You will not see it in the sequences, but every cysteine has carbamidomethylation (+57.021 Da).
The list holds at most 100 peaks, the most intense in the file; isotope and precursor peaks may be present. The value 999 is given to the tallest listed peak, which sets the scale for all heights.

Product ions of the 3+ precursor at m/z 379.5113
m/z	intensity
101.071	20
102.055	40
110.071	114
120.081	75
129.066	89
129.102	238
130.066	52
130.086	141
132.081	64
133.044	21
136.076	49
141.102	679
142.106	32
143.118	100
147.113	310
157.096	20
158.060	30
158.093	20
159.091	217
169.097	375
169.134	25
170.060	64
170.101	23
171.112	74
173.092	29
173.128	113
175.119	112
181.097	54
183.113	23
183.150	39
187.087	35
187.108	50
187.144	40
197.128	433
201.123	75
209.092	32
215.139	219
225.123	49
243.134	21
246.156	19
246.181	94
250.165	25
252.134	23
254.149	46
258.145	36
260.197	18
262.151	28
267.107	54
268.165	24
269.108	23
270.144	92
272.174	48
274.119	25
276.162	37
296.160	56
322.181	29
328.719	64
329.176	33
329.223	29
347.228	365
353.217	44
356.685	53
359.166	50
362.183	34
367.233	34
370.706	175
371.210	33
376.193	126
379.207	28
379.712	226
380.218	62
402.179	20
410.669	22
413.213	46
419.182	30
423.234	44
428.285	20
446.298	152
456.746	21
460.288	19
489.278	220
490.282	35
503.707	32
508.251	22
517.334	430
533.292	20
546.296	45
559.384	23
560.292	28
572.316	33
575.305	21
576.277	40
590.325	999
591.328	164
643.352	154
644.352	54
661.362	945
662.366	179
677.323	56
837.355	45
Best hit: LWCTYHEK (prob. 90%)
Mods: only the fixed ones
Chemical formula: C52H73N13O14S
Calculated mass: 1135.5121 Da
Share of listed intensity explained: 15%
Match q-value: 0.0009
From protein: Aldo-keto reductase family 1 member B1 (AKR1B1, P15121)
Residues: 79-86
Species: Homo sapiens
Peak assignments: 102.055 is imm. E, 110.071 is imm. H, 129.102 is y1-H2O, 130.066 is y2-NH3++, 130.086 is y1-NH3, 133.044 is imm. C(cam), 136.076 is imm. Y, 147.113 is y1, 159.091 is imm. W, 258.145 is y2-H2O, 272.174 is a2, 410.669 is y6-NH3++, 413.213 is y3, 419.182 is y6++, 503.707 is y7-NH3++, 576.277 is y4, 677.323 is y5, 837.355 is y6

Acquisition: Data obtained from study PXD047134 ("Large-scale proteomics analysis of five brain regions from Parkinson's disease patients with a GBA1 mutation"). Taxon: Homo sapiens. Recorded for this sample: material: brain tissue; clinical group: idiopathic Parkinson's disease. The digestion used trypsin. Acquired on Q Exactive HF with HCD.